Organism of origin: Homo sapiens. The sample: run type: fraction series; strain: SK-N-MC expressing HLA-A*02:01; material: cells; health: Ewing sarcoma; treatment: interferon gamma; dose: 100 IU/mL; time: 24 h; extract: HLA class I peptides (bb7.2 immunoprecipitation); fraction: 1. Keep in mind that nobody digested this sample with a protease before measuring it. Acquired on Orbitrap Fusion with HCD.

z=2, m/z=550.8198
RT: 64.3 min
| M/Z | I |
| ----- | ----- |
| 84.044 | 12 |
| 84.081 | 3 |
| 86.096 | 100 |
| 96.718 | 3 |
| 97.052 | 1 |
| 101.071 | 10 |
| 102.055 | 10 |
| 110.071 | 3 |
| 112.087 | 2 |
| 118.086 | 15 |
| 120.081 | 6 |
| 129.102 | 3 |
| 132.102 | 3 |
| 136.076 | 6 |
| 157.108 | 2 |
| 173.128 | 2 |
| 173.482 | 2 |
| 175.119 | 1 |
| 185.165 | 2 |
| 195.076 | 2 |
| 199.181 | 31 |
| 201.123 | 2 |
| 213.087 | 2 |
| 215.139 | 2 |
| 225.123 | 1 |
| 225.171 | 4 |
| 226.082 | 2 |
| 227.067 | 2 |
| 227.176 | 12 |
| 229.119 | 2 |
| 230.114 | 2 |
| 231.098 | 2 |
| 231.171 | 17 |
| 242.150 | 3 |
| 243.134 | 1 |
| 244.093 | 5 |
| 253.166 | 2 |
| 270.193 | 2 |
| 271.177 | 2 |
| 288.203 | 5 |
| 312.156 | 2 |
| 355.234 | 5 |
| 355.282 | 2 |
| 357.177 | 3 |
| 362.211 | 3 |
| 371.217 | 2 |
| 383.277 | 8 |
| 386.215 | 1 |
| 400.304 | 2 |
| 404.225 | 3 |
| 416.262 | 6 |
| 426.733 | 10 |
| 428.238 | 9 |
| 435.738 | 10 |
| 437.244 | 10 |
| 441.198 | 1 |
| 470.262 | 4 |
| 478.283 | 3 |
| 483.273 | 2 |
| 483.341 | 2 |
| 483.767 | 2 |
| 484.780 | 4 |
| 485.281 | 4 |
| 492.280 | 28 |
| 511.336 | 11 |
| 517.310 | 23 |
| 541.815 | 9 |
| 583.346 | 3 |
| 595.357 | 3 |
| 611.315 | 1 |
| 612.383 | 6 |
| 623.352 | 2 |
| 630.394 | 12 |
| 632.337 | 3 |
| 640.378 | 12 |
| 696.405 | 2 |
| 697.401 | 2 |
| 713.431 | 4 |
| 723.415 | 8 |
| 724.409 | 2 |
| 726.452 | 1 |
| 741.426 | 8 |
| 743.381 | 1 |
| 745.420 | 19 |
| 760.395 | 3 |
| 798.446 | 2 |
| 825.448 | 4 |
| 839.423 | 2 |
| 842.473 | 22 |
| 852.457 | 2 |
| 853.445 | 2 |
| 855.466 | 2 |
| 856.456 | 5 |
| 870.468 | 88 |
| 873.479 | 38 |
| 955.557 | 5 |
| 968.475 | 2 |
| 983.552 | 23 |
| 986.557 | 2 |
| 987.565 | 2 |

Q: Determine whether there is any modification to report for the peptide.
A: The answer is no.

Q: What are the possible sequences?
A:
* RLLQETELV (prob. 0.99)

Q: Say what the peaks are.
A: E-H2O immonium = 84.044; L/I immonium = 86.096; Q immonium = 101.071; E immonium = 102.055; R-NH3 immonium = 112.087; y1 = 118.086; int. LL-CO = 199.181; int. ET-H2O = 213.087; int. EL-CO = 215.139; int. EL-H2O = 225.123; int. LL = 227.176; int. ET = 231.098; y2 = 231.171; int. LQ = 242.150; int. EL = 243.134; b2-NH3 = 253.166; b2 = 270.193; int. LLQ = 355.234; a3 = 355.282; b6-H2O++ = 362.211; b6++ = 371.217; b3 = 383.277; b7-H2O++ = 426.733; b7++ = 435.738; b8-H2O++ = 483.273; a4 = 483.341; b8-NH3++ = 483.767; b8++ = 492.280; b4 = 511.336; parent-H2O++ = 541.815; a5 = 612.383; b5-NH3 = 623.352; b5 = 640.378; a6 = 713.431; b6-H2O = 723.415; b6 = 741.426; a7 = 842.473; b7-H2O = 852.457; b7-NH3 = 853.445; b7 = 870.468; a8 = 955.557; b8 = 983.552

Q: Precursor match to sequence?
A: The expected m/z is 550.8191, making the error +1.2 ppm.

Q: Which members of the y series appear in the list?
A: y1 and y2.

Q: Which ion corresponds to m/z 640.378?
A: That's b5 at m/z 640.378, in other words the first 5 residues (RLLQE), charge 1+.

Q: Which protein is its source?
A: Receptor tyrosine-protein kinase erbB-2 (ERBB2, P04626), residues 689 to 697.